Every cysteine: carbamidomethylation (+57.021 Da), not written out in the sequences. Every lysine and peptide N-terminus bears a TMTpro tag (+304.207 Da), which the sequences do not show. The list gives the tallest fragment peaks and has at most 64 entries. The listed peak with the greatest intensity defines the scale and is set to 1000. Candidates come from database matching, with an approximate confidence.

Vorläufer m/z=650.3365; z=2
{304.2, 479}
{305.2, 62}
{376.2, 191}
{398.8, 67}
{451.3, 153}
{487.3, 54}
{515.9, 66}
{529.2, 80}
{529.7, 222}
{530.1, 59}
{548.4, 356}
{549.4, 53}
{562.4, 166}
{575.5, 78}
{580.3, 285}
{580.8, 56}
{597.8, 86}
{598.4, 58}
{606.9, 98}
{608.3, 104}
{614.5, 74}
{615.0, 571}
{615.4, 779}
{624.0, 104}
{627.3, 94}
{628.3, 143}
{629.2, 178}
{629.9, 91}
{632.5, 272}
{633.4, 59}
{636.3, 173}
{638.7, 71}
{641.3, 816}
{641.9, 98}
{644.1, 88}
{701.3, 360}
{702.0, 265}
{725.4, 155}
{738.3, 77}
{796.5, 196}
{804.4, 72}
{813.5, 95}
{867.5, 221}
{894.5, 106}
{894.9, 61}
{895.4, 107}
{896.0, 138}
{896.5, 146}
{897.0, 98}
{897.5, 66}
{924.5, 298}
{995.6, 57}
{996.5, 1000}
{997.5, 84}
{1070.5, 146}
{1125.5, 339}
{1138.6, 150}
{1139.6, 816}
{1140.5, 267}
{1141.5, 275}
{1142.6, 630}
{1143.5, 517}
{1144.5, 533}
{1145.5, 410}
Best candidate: AWYAAEER
Certainty: 99%
Also possible: none close
Formula: C53[13C]7H87N13[15N]2O17 | Calculated monoisotopic mass: 1298.6580 Da | Explained intensity: 29% | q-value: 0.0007 | From protein: NACHT domain-containing protein (KY5_1573, A0A291Q4E5) | Residues: 808-815 | Organism: Streptomyces formicae | Order not fixed by the main ion series: none
Identified fragments: 304.2 (y2), 376.2 (b1), 487.3 (y4-NH3), 562.4 (b2), 641.3 (precursor-H2O^2+), 725.4 (b3), 738.3 (y6), 796.5 (b4), 867.5 (b5), 924.5 (y7), 996.5 (b6), 997.5 (b6 iso1), 1125.5 (b7)

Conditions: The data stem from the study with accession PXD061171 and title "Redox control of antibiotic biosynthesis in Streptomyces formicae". The material is from Streptomyces formicae. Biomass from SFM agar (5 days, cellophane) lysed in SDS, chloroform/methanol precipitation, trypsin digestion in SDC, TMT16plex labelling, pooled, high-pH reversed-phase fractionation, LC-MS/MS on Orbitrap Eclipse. The sample: material: whole-cell biomass; medium: SFM agar; time: 5 days growth. The proteins had been digested by trypsin. How were the spectra acquired? On Orbitrap Eclipse, using CID. Low-resolution MS/MS; allow 0.5 m/z on fragment masses.